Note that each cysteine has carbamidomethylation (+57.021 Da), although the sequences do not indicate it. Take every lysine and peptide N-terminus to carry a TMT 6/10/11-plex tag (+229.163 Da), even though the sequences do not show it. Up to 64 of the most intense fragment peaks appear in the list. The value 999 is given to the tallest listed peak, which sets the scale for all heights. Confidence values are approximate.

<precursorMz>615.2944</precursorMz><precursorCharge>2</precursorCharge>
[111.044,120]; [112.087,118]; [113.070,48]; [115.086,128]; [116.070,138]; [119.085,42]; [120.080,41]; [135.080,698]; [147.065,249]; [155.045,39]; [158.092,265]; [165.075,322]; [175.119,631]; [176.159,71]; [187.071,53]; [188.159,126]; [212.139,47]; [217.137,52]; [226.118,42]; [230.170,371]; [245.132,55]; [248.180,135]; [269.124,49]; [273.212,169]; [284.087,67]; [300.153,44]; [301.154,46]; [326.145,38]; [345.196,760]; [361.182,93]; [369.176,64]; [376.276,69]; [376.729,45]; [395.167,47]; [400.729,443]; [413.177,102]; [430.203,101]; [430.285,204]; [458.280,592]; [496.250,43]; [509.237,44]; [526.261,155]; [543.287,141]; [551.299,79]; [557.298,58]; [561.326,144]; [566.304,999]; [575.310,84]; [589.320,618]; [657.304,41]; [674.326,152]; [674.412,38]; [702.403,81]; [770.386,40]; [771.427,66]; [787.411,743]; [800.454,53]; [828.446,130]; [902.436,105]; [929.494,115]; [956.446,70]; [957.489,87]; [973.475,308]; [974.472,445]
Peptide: DLMLS[Phospho]GER, probability 99%
Mods: phosphorylation on S5
Precursor error: +1.4 ppm
From protein: Breast cancer type 1 susceptibility protein (BRCA1, P38398)
Residues: 749-756
Protein's organism: Homo sapiens
Measured neutral mass: 1228.574 Da
Labelled peaks:
  112.087 Imm-R-NH3
  158.092 y1-NH3
  175.119 y1
  187.071 internal-GE
  217.137 internal-LM-CO
  230.170 intact tag
  245.132 internal-LM
  345.196 b1
  361.182 y3
  430.203 y4-H3PO4
  430.285 a2
  458.280 b2
  543.287 y5-H3PO4
  561.326 a3
  566.304 precursor-H3PO4²⁺
  589.320 b3
  674.326 y6-H3PO4
  674.412 a4
  702.403 b4
  771.427 b5-H3PO4
  787.411 y7-H3PO4
  828.446 b6-H3PO4
  957.489 b7-H3PO4

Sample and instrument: The sample comes from Homo sapiens. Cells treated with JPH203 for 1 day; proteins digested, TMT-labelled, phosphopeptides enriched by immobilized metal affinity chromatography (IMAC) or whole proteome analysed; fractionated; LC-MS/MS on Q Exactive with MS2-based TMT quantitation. Experimental condition: strain: KKU-213; material: biliary tract cancer cells; extract: IMAC phosphopeptide enrichment. Proteolysis was carried out with trypsin. Data acquired on Q Exactive.